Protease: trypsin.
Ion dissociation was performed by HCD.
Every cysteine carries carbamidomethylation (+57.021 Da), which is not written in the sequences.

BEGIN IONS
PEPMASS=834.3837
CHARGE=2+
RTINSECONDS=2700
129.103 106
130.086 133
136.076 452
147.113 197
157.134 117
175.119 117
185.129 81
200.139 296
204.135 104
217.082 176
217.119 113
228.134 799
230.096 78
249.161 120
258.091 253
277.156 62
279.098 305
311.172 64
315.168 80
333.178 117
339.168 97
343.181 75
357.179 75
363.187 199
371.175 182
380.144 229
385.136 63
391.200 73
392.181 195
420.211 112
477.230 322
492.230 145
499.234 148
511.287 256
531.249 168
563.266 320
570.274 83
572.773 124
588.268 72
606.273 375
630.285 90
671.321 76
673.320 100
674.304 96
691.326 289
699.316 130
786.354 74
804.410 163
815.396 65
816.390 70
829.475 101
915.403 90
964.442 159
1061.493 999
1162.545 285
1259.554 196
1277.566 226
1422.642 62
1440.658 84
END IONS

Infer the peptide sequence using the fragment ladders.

The neutral mass is 1666.753 Da for the 2+ precursor at m/z 834.3837.

y fragments, read from the C-terminus, starting with one water and one proton (19.018):
y1 147.113: +128.095 = K
y3 363.187: +216.074 = a mass that would fit D + T, or E + S
y4 492.230: +129.043 = E
y5 563.266: +71.036 = A
y6 691.326: +128.060 = Q
y7 804.410: +113.084 = L/I
y8 964.442: +160.032 = C(+57.02)
y9 1061.493: +97.051 = P
y10 1162.545: +101.052 = T
y11 1277.566: +115.021 = D
Step from the final y ion to the whole peptide (MH+): 390.19 = a gap, not read here

b ions in order from the N-terminus, measured from a proton (1.007):
b2 228.134: +227.127 = a mass that would fit A + R, or L/I + N, or Q + V
b3 391.200: +163.066 = Y

These steps get as far as <gap 227.127>YDTPCLQAE<gap 216.074>K, leaving the gaps open. Leu and Ile weigh the same, so both are written L.

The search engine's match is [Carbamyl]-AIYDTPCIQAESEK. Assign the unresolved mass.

The gap of 227.127 is [Carbamyl]-AI, calculated 227.127.
The gap of 216.074 is SE, calculated 216.075.
Its calculated mass is 1666.751 Da, and the precursor gives 1666.753.

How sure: secure
Interpreted peaks:
1061.493  y9
228.134  b2
136.076  imm Y
563.266  y5
279.098  YD internal
200.139  a2
691.326  y6
1162.545  y10
258.091  PC internal
380.144  YDT internal
1277.566  y11
363.187  y3
147.113  y1
1259.554  y11-H2O
392.181  IYD internal
371.175  PCI internal
217.082  DT internal
531.249  y9(2+)
804.410  y7
964.442  y8
499.234  PCIQ internal
492.230  y4
130.086  y1-NH3
699.316  PCIQAE internal
572.773  y10-H2O(2+)
249.161  IY-CO internal
129.103  y1-H2O
673.320  y6-H2O
674.304  y6-NH3
630.285  y11-H2O(2+)
570.274  PCIQA internal
230.096  PC-CO internal
391.200  b3
277.156  IY internal